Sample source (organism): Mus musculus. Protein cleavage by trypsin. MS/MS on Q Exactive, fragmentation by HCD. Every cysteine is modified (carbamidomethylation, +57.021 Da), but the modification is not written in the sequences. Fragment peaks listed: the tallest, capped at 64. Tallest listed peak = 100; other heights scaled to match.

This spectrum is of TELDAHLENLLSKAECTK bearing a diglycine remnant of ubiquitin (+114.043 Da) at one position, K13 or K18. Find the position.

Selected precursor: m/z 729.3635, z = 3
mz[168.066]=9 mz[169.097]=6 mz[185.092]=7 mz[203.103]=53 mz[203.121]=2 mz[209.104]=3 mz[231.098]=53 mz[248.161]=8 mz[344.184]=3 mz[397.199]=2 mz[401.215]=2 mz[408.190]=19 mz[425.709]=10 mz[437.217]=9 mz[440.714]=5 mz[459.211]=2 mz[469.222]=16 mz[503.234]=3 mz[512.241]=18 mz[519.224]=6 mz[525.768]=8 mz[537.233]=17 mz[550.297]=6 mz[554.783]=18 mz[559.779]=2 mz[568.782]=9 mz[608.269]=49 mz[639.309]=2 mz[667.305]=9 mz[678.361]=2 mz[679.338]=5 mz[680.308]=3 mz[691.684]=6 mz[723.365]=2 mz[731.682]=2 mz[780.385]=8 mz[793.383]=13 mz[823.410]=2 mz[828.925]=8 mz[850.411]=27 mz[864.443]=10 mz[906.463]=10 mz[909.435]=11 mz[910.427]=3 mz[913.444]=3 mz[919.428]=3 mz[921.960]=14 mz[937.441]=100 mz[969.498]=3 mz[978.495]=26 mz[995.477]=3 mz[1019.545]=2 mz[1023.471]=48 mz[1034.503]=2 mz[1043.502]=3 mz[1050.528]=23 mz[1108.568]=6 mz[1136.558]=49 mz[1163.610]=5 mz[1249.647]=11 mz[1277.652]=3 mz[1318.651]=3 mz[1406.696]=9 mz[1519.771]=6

site: K13 | peptide: TELDAHLENLLSK[+114.0429]AECTK. Checked against y(3) at 408.190, y(4) at 537.233 and y(5) at 608.269: K13 fits, no fit for K18.

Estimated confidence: 0.99
Labelled peaks: 248.16 [y(2)], 408.19 [y(3)], 537.23 [y(4)], 608.27 [y(5)], 850.41 [y(6)], 425.71 [y(6)^2], 937.44 [y(7)], 469.22 [y(7)^2], 1050.53 [y(8)], 525.77 [y(8)^2], 1163.61 [y(9)], 1277.65 [y(10)], 1406.70 [y(11)], 1519.77 [y(12)], 828.93 [y(13)^2], 864.44 [y(14)^2], 921.96 [y(15)^2], 978.50 [y(16)^2], 231.10 [b(2)], 344.18 [b(3)], 459.21 [b(4)], 667.31 [b(6)], 780.39 [b(7)], 909.44 [b(8)], 1023.47 [b(9)], 512.24 [b(9)^2], 1136.56 [b(10)], 568.78 [b(10)^2], 1249.65 [b(11)], 519.22 [y(4)-18], 919.43 [y(7)-18], 913.44 [y(15)-17^2], 969.50 [y(16)-18^2], 1034.50 [y(17)-17^2], 503.23 [b(9)-18^2], 559.78 [b(10)-18^2], 1318.65 [b(12)-18], 203.10 [a(2)], 639.31 [a(6)], 995.48 [a(9)], 1108.57 [a(10)], 723.37 [p-18^3], 209.10 [AH internal], 401.22 [SK[+114.0429]A internal], 437.22 [LDAH internal]